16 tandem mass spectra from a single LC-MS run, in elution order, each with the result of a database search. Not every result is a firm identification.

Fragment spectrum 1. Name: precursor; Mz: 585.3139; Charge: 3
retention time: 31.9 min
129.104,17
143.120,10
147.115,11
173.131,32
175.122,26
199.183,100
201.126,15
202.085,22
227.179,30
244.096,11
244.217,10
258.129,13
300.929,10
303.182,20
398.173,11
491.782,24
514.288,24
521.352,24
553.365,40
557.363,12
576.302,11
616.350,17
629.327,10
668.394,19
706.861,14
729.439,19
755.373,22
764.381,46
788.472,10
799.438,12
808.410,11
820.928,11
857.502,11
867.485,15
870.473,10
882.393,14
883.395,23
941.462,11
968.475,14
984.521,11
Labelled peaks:
175.122,y1 +R
553.365,y4 +HIK
668.394,y5 +N(+0.98)
799.438,y6 +M
870.473,y7 +A
984.521,y8 +N
706.861,y13^2
764.381,y14^2 +D
820.928,y15^2 +I
227.179,b2 +II
755.373,y14-H2O^2
199.183,a2
244.096,internal DGA
Matches:
  IIDGATAQNAMN(+0.98)HIKR [confident]

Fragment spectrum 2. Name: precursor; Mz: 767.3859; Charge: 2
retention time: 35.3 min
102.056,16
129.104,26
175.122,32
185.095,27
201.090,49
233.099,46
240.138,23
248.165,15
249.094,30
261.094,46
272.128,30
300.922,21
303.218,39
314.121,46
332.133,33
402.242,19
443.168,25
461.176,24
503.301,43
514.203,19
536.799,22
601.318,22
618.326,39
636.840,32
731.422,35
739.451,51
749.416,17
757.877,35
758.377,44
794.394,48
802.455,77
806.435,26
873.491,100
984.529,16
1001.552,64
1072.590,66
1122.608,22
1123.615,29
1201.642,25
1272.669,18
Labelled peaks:
175.122,y1 +R
303.218,y2 +K
503.301,y4 +AE
618.326,y5 +D
731.422,y6 +L
802.455,y7 +A
873.491,y8 +A
1001.552,y9 +Q
1072.590,y10 +A
536.799,y10^2
1201.642,y11 +E
601.318,y11^2
1272.669,y12 +A
636.840,y12^2
261.094,b2 +EM
332.133,b3 +A
461.176,b4 +E
984.529,y9-NH3
314.121,b3-H2O
443.168,b4-H2O
514.203,b5-H2O
102.056,a1
233.099,a2
757.877,precursor-H2O^2
758.377,precursor-NH3^2
201.090,internal AE
272.128,internal AEA
Matches:
  EMAEAQAALDAEKR isolated at M+1 [confident]

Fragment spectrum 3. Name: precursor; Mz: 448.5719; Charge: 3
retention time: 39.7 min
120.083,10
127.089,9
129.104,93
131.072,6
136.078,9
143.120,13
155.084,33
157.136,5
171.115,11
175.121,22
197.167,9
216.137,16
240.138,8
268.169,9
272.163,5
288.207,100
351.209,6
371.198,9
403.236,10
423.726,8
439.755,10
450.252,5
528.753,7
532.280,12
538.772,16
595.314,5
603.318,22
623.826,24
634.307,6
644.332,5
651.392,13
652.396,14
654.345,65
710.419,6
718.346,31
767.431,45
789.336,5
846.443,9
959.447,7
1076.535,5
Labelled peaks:
175.121,y1 +R
288.207,y2 +I
403.236,y3 +D
532.280,y4 +E
603.318,y5 +A
718.346,y6 +D
846.443,y7 +K
423.726,y7^2
1076.535,y9 +TE
538.772,y9^2
595.314,y10^2 +I
623.826,y11^2 +G
155.084,b2 +PG
268.169,b3 +I
371.198,b7^2
528.753,b10^2 +AED
351.209,b4-H2O
127.089,a2
143.120,internal GI-CO
171.115,internal GI
272.163,internal GIT
Matches:
  PGITEKDAEDIR [confident]

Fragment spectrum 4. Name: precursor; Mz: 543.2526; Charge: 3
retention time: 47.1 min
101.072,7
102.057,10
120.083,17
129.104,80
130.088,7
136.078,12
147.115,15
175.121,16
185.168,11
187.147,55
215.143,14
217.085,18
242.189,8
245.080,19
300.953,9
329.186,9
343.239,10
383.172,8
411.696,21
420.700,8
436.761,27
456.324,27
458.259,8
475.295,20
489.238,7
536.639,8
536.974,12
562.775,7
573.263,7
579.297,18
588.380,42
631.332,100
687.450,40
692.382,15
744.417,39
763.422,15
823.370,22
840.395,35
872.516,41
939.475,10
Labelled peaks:
175.121,y1 +R
573.263,y5
489.238,y9^2
562.775,y10^2 +F
245.080,b2 +ED
102.057,a1
217.085,a2
120.083,immonium F
136.078,immonium Y
Matches:
  EDNAAFGAYLHM(+15.99)GGR isolated at M+3 [tentative]
  EDN(+0.98)AAFGAYLHM(+15.99)GGR isolated at M+2 [doubtful]
Deamidation and a 13C precursor both add about 1 Da.

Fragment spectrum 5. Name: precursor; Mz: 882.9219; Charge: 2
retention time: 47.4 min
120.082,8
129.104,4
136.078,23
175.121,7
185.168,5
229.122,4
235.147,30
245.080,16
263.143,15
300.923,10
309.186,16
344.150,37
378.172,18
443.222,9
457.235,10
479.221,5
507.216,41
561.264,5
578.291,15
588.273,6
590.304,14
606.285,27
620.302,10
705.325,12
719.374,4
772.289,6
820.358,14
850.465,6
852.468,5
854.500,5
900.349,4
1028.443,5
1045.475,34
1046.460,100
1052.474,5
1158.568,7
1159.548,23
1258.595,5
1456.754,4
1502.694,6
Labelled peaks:
590.304,y4
705.325,y5 +D
820.358,y6 +N(+0.98)
1046.460,y8 +PE
1159.548,y9 +I
1502.694,y12 +DEV
263.143,b2 +YV
378.172,b3 +D
507.216,b4 +E
606.285,b5 +V
719.374,b6 +I
129.104,y1-H2O
1028.443,y8-H2O
588.273,b5-H2O
235.147,a2
479.221,a4
578.291,a5
229.122,internal EV
245.080,internal DE
344.150,internal VDE
443.222,internal VDEV
457.235,internal DEVI
772.289,internal PEN(+0.98)DWE
136.078,immonium Y
Matches:
  YVDEVIPEN(+0.98)DWEQK [fairly confident]

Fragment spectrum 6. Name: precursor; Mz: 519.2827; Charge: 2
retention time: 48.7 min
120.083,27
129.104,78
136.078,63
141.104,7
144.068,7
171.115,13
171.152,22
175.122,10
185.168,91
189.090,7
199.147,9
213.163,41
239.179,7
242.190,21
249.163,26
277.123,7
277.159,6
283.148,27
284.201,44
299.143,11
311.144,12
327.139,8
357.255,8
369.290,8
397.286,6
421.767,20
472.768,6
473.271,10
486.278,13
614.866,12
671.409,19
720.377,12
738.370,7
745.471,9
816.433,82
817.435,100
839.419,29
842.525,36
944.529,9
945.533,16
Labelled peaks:
175.122,y1 +R
738.370,y6
839.419,y7 +T
199.147,b2 +VV
171.152,a2
120.083,immonium F
Matches:
  VVTGVEMFR [doubtful]

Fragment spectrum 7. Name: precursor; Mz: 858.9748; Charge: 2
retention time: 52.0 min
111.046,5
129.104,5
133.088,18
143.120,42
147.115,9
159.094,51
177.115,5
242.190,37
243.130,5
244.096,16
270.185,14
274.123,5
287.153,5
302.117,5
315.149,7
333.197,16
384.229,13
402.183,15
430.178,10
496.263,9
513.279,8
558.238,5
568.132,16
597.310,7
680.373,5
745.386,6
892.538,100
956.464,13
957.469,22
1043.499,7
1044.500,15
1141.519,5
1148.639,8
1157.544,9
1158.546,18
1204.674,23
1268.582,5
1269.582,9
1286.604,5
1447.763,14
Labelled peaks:
147.115,y1 +K
680.373,y6
1204.674,y12
1447.763,y14 +NE
270.185,b2 +(+57.02)-IV
384.229,b3 +N
513.279,b4 +E
129.104,y1-H2O
143.120,a1
242.190,a2
Matches:
  (+57.02)-IVNEPTAAALAYGIEK [doubtful]

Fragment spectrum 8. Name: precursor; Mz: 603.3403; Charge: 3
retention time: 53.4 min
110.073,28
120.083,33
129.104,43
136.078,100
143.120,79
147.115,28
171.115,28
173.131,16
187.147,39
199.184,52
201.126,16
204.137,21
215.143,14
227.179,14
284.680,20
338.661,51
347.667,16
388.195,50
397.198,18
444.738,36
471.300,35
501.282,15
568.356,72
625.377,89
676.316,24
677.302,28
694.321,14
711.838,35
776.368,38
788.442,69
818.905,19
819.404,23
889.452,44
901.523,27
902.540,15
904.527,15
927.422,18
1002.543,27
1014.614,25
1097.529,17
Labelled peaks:
147.115,y1 +K
204.137,y2 +G
471.300,y5 +PGL
568.356,y6 +P
284.680,y6^2
625.377,y7 +G
788.442,y8 +Y
901.523,y9 +L
1014.614,y10 +L
694.321,b6
347.667,b6^2
397.198,b7^2 +V
129.104,y1-H2O
676.316,b6-H2O
677.302,b6-NH3
338.661,b6-H2O^2
776.368,b7-NH3
388.195,b7-H2O^2
889.452,b8-NH3
444.738,b8-H2O^2
1002.543,b9-NH3
501.282,b9-H2O^2
143.120,internal GL-CO
171.115,internal GL
199.184,internal LL-CO
227.179,internal LL
110.073,immonium H
136.078,immonium Y
Matches:
  QEALDHVLLYGPPGLGK isolated at M+1 [confident]

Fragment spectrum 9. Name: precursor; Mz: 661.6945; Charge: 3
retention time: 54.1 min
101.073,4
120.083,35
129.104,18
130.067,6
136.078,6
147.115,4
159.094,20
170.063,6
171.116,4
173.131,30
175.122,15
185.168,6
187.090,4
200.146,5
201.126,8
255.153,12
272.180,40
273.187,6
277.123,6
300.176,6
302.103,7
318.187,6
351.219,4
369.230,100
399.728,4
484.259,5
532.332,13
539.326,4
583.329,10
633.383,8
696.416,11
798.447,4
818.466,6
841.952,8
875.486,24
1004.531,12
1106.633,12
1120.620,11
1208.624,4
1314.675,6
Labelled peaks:
175.122,y1 +R
369.230,y3 +PP
484.259,y4 +D
583.329,y5 +V
696.416,y6 +I
1106.633,y10
841.952,y15^2
300.176,b2 +WI
255.153,y2-NH3
351.219,y3-H2O
272.180,a2
302.103,internal DEG
120.083,immonium F
159.094,immonium W
Matches:
  WIDEGFKPDVVIVDPPR isolated at M+1 [fairly confident]

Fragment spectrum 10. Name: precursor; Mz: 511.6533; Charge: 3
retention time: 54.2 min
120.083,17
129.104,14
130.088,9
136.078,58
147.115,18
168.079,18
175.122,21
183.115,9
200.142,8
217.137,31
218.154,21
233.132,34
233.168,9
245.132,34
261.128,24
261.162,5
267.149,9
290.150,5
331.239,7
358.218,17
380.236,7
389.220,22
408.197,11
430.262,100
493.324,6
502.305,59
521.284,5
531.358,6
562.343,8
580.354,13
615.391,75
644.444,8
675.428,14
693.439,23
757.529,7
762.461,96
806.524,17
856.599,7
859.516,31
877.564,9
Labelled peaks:
147.115,y1 +K
130.088,y1-NH3
693.439,y13-H2O^2
200.142,a2
Matches:
  QVEGPVILHVLTVK isolated at M+1 [doubtful]

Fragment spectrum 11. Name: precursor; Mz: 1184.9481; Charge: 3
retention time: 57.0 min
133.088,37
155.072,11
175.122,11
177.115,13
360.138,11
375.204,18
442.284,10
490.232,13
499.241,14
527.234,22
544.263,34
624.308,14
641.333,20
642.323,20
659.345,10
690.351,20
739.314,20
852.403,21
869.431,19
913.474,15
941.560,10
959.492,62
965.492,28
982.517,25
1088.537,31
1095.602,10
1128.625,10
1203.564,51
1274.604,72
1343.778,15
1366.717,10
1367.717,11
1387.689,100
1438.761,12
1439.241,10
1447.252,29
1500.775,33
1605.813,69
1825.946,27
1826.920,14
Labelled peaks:
1128.625,y9
1447.252,y27^2
659.345,b7
641.333,b7-H2O
Matches:
  LTTNTGAPVGDNQNTMTAGVNGPVLLQDVHFIEK isolated at M+1 [doubtful]
  LTTNTGAPVGDNQNTMTAGVN(+0.98)GPVLLQDVHFIEK [doubtful]
Deamidation and a 13C precursor both add about 1 Da.

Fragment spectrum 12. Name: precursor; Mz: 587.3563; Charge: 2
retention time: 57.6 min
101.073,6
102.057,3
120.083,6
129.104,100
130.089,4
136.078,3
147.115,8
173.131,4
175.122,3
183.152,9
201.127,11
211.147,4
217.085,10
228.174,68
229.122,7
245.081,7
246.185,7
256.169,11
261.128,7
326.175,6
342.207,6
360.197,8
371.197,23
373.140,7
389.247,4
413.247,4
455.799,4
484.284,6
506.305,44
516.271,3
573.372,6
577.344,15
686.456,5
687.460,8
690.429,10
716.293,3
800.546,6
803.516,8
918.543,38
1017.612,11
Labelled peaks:
147.115,y1 +K
246.185,y2 +V
506.305,y4 +PY
577.344,y5 +A
690.429,y6 +L
803.516,y7 +L
918.543,y8 +D
1017.612,y9 +V
256.169,b2 +(+57.02)-VV
371.197,b3 +D
484.284,b4 +L
130.089,y1-NH3
129.104,a1
228.174,a2
201.127,internal DL-CO
229.122,internal DL
261.128,internal PY
342.207,internal DLL
360.197,internal PYV
413.247,internal DLLA
136.078,immonium Y
Matches:
  (+57.02)-VVDLLAPYVK [fairly confident]

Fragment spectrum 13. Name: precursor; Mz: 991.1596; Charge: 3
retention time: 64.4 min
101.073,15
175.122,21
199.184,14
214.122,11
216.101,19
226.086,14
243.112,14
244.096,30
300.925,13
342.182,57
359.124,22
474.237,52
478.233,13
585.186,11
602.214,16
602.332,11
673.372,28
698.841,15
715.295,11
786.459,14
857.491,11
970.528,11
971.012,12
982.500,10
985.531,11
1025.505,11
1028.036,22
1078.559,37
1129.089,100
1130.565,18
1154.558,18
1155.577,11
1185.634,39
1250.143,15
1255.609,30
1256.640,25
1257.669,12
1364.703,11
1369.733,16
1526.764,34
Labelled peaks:
175.122,y1 +R
474.237,y4 +PSD
602.332,y5 +K
673.372,y6 +A
786.459,y7 +I
857.491,y8 +A
970.528,y18^2
1028.036,y19^2 +D
1078.559,y20^2 +T
1129.089,y21^2 +T
1185.634,y22^2 +I
1250.143,y23^2 +E
1364.703,y25^2 +N(+0.98)N
244.096,b2 +NE
359.124,b3 +N(+0.98)
602.214,b5 +NE
715.295,b6 +I
226.086,b2-H2O
585.186,b5-NH3
216.101,a2
342.182,internal AAQA
101.073,immonium Q
Matches:
  NEN(+0.98)NEITTDDIQDVIEAAQAIAKPSDR [fairly confident]

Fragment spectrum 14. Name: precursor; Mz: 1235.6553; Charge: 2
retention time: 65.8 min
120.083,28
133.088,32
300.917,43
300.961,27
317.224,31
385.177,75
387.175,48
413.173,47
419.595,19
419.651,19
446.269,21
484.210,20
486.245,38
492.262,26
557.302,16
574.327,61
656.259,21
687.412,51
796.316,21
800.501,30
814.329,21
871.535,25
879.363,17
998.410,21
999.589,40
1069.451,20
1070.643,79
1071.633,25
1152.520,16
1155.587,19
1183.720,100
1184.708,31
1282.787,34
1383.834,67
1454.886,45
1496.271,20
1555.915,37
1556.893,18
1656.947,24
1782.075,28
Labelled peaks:
317.224,y3 +GLK
446.269,y4 +E
574.327,y5 +Q
687.412,y6 +I
800.501,y7 +L
871.535,y8 +A
999.589,y9 +Q
1070.643,y10 +A
1183.720,y11 +L
1282.787,y12 +V
1383.834,y13 +T
1454.886,y14 +A
1555.915,y15 +T
413.173,b4
484.210,b5 +A
656.259,b7 +GD
814.329,b9 +GT
557.302,y5-NH3
796.316,b9-H2O
998.410,b11-H2O
1069.451,b12-H2O
385.177,a4
Matches:
  TN(-17.03)DVAGDGTTTATVLAQALIQEGLK [leaning]

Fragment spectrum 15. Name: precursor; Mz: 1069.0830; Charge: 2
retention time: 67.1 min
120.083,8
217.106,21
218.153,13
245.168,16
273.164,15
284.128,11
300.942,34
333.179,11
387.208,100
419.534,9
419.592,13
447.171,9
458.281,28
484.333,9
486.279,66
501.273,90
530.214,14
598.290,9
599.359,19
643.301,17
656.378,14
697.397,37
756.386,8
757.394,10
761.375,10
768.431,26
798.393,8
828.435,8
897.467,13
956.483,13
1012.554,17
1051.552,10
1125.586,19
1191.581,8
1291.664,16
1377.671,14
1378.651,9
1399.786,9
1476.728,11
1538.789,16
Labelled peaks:
218.153,y2 +AK
333.179,y3 +D
501.273,y5 +PA
697.397,y7 +PV
768.431,y8 +A
897.467,y9 +E
1125.586,y11 +DL
1538.789,y15
273.164,b2 +(+26.02)-VF
387.208,b3 +N
486.279,b4 +V
599.359,b5 +L
656.378,b6 +G
1012.554,b9 +ENI
761.375,y15-NH3^2
245.168,a2
458.281,a4
284.128,internal PAD
120.083,immonium F
Matches:
  (+26.02)-VFNVLGENIDLEAPVPADAK [fairly confident]

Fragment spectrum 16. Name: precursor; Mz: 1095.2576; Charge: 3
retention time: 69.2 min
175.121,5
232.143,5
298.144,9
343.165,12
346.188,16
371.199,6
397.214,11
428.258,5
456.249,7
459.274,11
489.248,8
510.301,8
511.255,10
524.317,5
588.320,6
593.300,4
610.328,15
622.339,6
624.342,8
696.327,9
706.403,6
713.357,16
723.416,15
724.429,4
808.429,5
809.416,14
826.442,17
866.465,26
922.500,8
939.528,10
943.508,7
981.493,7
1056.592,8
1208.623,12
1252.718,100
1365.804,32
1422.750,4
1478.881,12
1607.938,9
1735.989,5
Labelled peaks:
175.121,y1 +R
346.188,y3 +GN
459.274,y4 +L
622.339,y5 +Y
866.465,y7 +PF
981.493,y8 +D
1208.623,y10 +IN
1422.750,y12 +TL
511.255,b5
610.328,b6 +V
723.416,b7 +L
593.300,b6-NH3
298.144,internal PAE
343.165,internal IND
397.214,internal PAEV
456.249,internal LIND
510.301,internal PAEVL
524.317,internal PVVLD
Matches:
  VNPAEVLPVVLDVGTNNETLINDPFYLGNR isolated at M+1 [fairly confident]

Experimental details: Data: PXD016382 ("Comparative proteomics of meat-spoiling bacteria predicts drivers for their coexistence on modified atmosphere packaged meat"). Conditions of this sample: material: bacterial cells; medium: meat simulation medium; time: exponential growth phase. Digest: trypsin. MS2 spectra: HCD, acquired on Q Exactive HF-X.